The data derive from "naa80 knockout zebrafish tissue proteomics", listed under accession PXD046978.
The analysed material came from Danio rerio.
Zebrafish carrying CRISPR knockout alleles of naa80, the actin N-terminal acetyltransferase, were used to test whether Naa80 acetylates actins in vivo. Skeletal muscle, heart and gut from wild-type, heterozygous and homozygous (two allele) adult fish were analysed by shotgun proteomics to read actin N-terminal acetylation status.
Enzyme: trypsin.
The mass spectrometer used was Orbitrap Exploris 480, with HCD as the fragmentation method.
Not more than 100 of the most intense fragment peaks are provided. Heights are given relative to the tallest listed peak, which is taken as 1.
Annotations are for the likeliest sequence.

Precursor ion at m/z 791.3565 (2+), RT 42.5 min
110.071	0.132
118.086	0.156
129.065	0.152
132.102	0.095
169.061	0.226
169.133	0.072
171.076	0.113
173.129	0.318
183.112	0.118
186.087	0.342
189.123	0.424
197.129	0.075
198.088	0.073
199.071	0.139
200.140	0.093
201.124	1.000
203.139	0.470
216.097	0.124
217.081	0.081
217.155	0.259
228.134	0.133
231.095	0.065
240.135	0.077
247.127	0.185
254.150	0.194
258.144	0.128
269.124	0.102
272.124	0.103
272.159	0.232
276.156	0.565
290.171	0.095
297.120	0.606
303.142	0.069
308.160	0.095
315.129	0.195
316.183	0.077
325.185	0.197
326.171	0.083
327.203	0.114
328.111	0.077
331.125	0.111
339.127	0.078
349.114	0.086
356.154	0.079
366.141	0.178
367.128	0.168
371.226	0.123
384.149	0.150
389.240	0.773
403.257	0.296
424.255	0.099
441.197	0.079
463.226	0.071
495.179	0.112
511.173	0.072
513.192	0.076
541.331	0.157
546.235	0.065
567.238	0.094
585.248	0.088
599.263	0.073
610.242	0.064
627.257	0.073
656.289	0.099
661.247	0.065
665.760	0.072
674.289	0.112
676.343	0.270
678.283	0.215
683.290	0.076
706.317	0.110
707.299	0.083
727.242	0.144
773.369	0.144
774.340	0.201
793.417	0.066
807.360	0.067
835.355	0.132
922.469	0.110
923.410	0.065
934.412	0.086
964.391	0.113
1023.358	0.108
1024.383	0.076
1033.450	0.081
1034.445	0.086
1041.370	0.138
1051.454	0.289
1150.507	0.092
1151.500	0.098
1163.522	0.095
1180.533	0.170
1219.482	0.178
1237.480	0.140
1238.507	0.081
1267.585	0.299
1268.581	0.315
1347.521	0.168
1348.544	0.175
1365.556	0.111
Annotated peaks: y1+ = 118.086; y2+ = 217.155; y5+ = 541.331; y7+ = 793.417; y8+ = 922.469; y10+ = 1180.533; y11+ = 1267.585; b3+ = 315.129; b9+ = 1041.370; b11+ = 1237.480; b12+ = 1365.556; b12++ = 683.290; y3-H2O+ = 327.203; y10-NH3+ = 1163.522; b2-H2O+ = 169.061; b3-H2O+ = 297.120; b4-H2O+ = 384.149; b5-H2O+ = 513.192; b9-H2O+ = 1023.358; b11-H2O+ = 1219.482; b11-H2O++ = 610.242; b12-H2O+ = 1347.521; b12-NH3+ = 1348.544; internal PVQ = 325.185; internal PVQV = 424.255; internal EEDH = 511.173; imm. H = 110.071; y11+ isotope = 1268.581
Peptide call: EGQSEEEDHPVQVV
How sure: 0.99
Competing matches: n/a
PTMs: none
Molecular formula: C65H100N18O28
Precursor error: +1.9 ppm
Bonds covered: 8 of 13
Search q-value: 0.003
Neutral mass: 1580.698 Da
Termini: one end was not made by the enzyme
Residues whose order the peaks leave open: E1-Q3, D8-H9, P10-V11